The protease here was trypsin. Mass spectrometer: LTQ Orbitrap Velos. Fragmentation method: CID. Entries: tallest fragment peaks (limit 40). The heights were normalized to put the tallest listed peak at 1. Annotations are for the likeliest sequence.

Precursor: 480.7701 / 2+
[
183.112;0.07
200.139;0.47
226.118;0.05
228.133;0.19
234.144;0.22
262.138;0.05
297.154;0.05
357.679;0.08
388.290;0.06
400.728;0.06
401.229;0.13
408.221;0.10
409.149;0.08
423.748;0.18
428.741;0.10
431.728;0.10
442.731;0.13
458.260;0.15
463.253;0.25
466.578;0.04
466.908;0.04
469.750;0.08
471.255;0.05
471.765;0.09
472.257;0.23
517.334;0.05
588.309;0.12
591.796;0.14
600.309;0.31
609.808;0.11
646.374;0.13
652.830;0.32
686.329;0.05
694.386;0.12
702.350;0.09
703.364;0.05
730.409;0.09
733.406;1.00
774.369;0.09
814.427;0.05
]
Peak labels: 733.406: y6, 200.139: a2, 472.257: precursor-NH3++, 228.133: b2, 423.748: y7++, 646.374: y5, 471.765: precursor-H2O++, 388.290: y3, 686.329: b6, 517.334: y4, 814.427: b7, 297.154: b3-H2O
Candidate: NLSEELKK
Conf.: very high, 99%
Other candidates: none found
Mods: none | Calculated mass: 959.5288 Da | Bond coverage: 7 of 7 | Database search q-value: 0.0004